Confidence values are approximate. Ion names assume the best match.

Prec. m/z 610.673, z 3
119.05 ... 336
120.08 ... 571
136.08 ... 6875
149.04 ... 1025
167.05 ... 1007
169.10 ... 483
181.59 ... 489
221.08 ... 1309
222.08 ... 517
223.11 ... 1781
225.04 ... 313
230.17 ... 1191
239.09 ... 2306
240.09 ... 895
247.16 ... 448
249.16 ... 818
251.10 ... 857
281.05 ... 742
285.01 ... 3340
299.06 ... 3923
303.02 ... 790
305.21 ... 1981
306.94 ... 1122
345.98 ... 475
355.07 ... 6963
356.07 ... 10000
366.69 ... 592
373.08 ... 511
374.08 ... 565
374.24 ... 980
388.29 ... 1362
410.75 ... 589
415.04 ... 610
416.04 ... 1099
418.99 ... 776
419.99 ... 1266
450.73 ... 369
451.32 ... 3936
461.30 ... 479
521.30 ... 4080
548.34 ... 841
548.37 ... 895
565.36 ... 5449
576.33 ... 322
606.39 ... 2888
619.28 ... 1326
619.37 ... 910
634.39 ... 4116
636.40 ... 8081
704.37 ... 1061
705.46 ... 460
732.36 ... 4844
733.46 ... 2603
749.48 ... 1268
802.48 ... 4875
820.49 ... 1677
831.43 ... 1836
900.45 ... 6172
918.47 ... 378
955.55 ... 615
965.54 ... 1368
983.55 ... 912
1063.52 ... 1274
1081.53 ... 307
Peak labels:
* 120.08 = imm. F
* 136.08 = imm. Y
* 223.11 = internal SY-CO
* 251.10 = internal SY
* 305.21 = whole tag
* 451.32 = y_1
* 521.30 = b_2-H3PO4
* 548.34 = y_2-NH3
* 565.36 = y_2
* 619.28 = b_2
* 619.37 = y_3-NH3
* 634.39 = b_3-H3PO4
* 636.40 = y_3
* 704.37 = a_3
* 732.36 = b_3
* 733.46 = b_4-H3PO4
* 749.48 = y_4
* 820.49 = b_5-H3PO4
* 831.43 = b_4
* 900.45 = b_5-H2O
* 918.47 = b_5
* 983.55 = b_6-H3PO4
* 1063.52 = b_6-H2O
* 1081.53 = b_6
Ranking:
1. (tmtpro)-S(ph)FLVSYIANK(tmtpro): 99%
Calculated monoisotopic mass: 1828.9985 Da
Intensity explained: 52%
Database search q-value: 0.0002
Taxon: Mus musculus
Precursor neutral mass: 1828.997 Da
Order not fixed by the main ion series: S1-F2

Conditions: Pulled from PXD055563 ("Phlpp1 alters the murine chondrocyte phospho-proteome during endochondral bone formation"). The sample was sourced from Mus musculus. Protein cleavage by trypsin. Mass spectrometer used: Orbitrap Fusion Lumos.